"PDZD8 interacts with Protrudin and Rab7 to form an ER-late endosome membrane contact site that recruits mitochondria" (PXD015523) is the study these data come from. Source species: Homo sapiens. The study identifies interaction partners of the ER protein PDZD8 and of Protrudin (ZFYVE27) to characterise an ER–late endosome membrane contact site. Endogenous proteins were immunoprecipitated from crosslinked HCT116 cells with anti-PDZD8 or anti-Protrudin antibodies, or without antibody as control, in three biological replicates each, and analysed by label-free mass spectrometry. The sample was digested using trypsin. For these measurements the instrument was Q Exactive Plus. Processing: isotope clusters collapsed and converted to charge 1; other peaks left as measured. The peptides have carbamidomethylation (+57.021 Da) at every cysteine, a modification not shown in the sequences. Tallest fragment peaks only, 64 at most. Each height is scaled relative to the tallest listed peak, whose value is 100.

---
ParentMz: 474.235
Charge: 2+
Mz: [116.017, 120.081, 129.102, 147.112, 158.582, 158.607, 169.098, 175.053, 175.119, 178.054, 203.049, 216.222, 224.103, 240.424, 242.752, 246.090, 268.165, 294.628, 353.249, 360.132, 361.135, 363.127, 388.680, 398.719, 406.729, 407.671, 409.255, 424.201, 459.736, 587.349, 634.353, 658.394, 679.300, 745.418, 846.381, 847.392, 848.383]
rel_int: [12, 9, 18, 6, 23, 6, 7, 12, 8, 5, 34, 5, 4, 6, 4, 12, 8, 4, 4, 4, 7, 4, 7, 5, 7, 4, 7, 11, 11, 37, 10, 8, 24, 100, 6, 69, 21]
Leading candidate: (+42.01)-CSAGELLR, probability 98%
PTMs: acetylation on the N-terminus
Backbone bonds with an ion: 3 of 7
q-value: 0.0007
Measured neutral mass: 946.455 Da
Stretches of unproven order: S2-A3, G4-L7
Fragment assignments: 745.418 -> y7; 587.349 -> y5; 203.049 -> b1; 175.053 -> a1; 175.119 -> y1